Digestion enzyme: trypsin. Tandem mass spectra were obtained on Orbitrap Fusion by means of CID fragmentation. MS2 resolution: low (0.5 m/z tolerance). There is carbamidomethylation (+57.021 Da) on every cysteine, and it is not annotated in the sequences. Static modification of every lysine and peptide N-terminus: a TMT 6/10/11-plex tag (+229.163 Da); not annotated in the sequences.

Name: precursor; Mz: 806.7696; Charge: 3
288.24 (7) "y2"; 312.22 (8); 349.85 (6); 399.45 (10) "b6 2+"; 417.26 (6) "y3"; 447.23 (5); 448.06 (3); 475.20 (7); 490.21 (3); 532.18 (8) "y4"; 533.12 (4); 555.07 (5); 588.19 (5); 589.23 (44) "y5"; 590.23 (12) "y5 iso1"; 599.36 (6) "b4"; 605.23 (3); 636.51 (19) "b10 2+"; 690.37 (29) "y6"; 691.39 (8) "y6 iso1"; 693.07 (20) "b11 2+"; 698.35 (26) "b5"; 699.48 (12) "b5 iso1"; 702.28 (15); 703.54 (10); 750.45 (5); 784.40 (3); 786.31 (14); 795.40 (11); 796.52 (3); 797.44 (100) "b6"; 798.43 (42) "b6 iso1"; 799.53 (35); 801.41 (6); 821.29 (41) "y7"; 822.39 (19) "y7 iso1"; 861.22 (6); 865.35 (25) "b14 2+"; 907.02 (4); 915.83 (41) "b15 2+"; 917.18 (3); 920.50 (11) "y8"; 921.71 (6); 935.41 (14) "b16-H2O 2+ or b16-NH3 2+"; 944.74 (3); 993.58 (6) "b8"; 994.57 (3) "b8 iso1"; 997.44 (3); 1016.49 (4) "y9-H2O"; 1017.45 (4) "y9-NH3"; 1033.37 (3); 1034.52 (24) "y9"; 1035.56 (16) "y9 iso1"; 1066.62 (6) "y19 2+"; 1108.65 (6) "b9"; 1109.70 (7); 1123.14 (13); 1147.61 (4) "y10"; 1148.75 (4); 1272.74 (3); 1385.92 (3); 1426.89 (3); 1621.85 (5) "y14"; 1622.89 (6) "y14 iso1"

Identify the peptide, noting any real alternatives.
GLQAVVPVDYLNVMTGDELR
Probability: 99%

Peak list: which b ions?
b4, b5, b6, b8, b9, b10, b11, b14 and b15.